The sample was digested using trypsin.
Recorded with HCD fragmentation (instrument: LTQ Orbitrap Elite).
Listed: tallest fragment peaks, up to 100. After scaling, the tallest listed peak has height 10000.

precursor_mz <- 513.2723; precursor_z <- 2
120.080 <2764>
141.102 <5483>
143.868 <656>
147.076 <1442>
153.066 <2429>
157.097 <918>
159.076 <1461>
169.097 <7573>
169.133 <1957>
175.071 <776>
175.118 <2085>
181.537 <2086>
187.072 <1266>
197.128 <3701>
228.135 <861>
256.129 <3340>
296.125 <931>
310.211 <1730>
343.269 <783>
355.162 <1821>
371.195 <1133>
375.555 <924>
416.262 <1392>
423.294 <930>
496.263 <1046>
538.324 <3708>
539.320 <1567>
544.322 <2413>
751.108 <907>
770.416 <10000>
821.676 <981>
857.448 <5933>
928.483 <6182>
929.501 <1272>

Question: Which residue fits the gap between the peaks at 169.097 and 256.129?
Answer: Peak-to-peak difference 87.032; matches serine (S), residue mass 87.032.

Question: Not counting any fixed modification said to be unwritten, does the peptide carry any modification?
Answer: No.

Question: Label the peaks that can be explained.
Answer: y1 +R (175.118) | y3 +IQ (416.262) | y4 +Q (544.322) | y6 +PE (770.416) | y7 +S (857.448) | y8 +A (928.483) | b2 +PA (169.097) | b3 +S (256.129) | a2 (141.102) | a3 (228.135) | int(AS) (159.076) | int(PEQ) (355.162) | int(EQI) (371.195)

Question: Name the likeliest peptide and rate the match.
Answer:
1. PASPEQIQR (confident, 99%)

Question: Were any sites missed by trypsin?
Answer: No missed sites.